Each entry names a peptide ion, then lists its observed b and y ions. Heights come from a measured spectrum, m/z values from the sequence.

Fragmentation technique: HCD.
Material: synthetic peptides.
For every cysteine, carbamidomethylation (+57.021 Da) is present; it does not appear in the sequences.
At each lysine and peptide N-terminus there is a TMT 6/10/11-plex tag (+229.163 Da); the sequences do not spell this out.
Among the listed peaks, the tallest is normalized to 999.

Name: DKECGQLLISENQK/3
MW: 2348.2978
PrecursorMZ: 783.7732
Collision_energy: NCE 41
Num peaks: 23
345.1971 130 b1
351.7312 20 b2(2+)
376.2757 280 y1
416.2525 80 b3(2+)
496.2678 70 b4(2+)
504.3343 80 y2
524.7785 170 b5(2+)
588.8078 999 b6(2+)
618.3773 140 y3
645.3499 390 b7(2+)
679.8957 10 y10(2+)
701.8918 120 b8(2+)
747.4199 80 y4
831.4976 30 b3
834.4518 250 y5
947.5359 100 y6
1048.5498 70 b5
1060.6200 50 y7
1173.7041 10 y8
1176.6083 100 b6
1289.6924 40 b7
1358.7841 10 y10
1402.7765 20 b8

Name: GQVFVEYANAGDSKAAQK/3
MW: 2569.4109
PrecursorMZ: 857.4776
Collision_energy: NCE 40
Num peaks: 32
287.1917 400 b1
288.1894 60 y3(2+)
376.2757 410 y1
415.2502 999 b2
502.3369 50 y5(2+)
504.3343 220 y2
514.3187 749 b3
545.8528 310 y6(2+)
575.3714 230 y3
603.3663 10 y7(2+)
631.8771 40 y8(2+)
646.4086 280 y4
661.3871 839 b4
667.3956 30 y9(2+)
724.4171 20 y10(2+)
759.9357 30 y11(2+)
760.4555 440 b5
889.4981 569 b6
905.9886 20 y13(2+)
955.5228 20 y14(2+)
963.0121 40 b14(2+)
1003.6664 30 y5
1052.5614 150 b7
1090.6985 100 y6
1123.5985 110 b8
1237.6415 90 b9
1262.7468 80 y8
1308.6786 50 b10
1333.7839 30 y9
1447.8269 40 y10
1480.7269 50 b12
1518.8640 30 y11

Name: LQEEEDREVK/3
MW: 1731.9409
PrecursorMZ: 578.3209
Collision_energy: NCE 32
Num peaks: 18
343.2543 150 b1
376.2757 340 y1
380.7476 809 y4(2+)
438.2610 999 y5(2+)
471.3128 130 b2
475.3441 210 y2
502.7823 300 y6(2+)
565.2880 190 b7(2+)
567.3036 310 y7(2+)
600.3555 230 b3
604.3867 240 y3
629.8093 120 b8(2+)
631.8250 60 y8(2+)
679.3435 70 b9(2+)
695.8542 160 y9(2+)
729.3980 260 b4
858.4406 480 b5
973.4676 340 b6

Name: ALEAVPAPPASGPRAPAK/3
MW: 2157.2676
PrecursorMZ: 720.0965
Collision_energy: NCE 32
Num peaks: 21
301.2073 130 b1
376.2757 20 y1
414.2914 90 b2
543.3340 140 b3
544.3656 60 y3
590.8536 10 y10(2+)
614.3711 220 b4
639.3800 250 y11(2+)
674.8986 30 y12(2+)
713.4395 440 b5
723.4249 999 y13(2+)
772.4434 40 b14(2+)
772.9592 120 y14(2+)
807.9619 20 b15(2+)
808.4777 140 y15(2+)
810.4922 10 b6
872.9990 100 y16(2+)
881.5294 90 b7
929.5410 80 y17(2+)
1277.7527 20 y11
1445.8427 40 y13

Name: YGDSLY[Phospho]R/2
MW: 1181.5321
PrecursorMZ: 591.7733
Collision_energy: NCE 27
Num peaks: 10
175.1190 350 y1
393.2336 140 b1
450.2550 40 b2
565.2819 919 b3
618.2647 999 y4
652.3140 90 b4
733.2916 50 y5
765.3980 250 b5
790.3131 110 y6
1008.4277 190 b6

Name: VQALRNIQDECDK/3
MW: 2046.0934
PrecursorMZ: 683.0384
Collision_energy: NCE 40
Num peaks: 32
326.1703 20 y3(2+)
329.2386 370 b1
376.2757 999 y1
399.2634 210 b5(2+)
456.2849 130 b6(2+)
457.2972 370 b2
491.3027 250 y2
512.8269 40 b7(2+)
528.3343 539 b3
576.8561 120 b8(2+)
634.3696 729 b9(2+)
641.4184 320 b4
651.3333 300 y3
698.8909 90 b10(2+)
703.8484 20 y9(2+)
760.3904 20 y10(2+)
778.9062 50 b11(2+)
780.3759 450 y4
795.9090 70 y11(2+)
797.5195 60 b5
836.4197 300 b12(2+)
859.9383 150 y12(2+)
895.4029 260 y5
911.5624 40 b6
1023.4614 170 y6
1024.6465 30 b7
1136.5455 60 y7
1152.7051 40 b8
1250.5884 90 y8
1267.7321 120 b9
1671.8322 30 b12
1718.8693 40 y12

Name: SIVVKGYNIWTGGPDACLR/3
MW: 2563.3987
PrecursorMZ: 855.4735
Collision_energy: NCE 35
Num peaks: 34
175.1190 350 y1
288.2030 50 y2
317.2022 220 b1
430.2863 210 b2
448.2337 40 y3
493.3441 150 b5(2+)
519.2708 689 y4
521.8549 100 b6(2+)
529.3547 220 b3
603.3865 190 b7(2+)
628.4232 150 b4
660.4080 999 b8(2+)
716.9500 569 b9(2+)
731.3505 70 y6
788.3719 80 y7
809.9897 200 b10(2+)
845.3934 350 y8
860.5135 160 b11(2+)
889.0243 110 b12(2+)
917.5350 140 b13(2+)
946.4411 430 y9
968.9987 90 y15(2+)
1018.5329 130 y16(2+)
1023.5748 260 b15(2+)
1059.0934 70 b16(2+)
1068.0671 110 y17(2+)
1124.6091 90 y18(2+)
1132.5204 480 y10
1195.6508 120 b18(2+)
1245.6045 130 y11
1359.6473 110 y12
1432.8928 50 b9
1522.7107 40 y13
1579.7322 120 y14

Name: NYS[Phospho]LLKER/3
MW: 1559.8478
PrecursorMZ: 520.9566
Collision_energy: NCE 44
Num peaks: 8
175.1190 999 y1
304.1616 100 y2
344.2131 490 b1
387.7554 90 y4(2+)
444.2974 90 y5(2+)
507.2765 190 b2
774.5035 50 y4
887.5876 10 y5

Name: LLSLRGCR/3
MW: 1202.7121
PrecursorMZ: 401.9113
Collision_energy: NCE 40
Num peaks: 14
175.1190 430 y1
274.6397 20 y4(2+)
331.1818 30 y5(2+)
335.1496 70 y2
343.2543 999 b1
374.6978 50 y6(2+)
392.1711 440 y3
406.7814 50 b5(2+)
431.2398 120 y7(2+)
456.3383 529 b2
543.3704 400 b3
656.4544 40 b4
748.3882 10 y6
861.4724 20 y7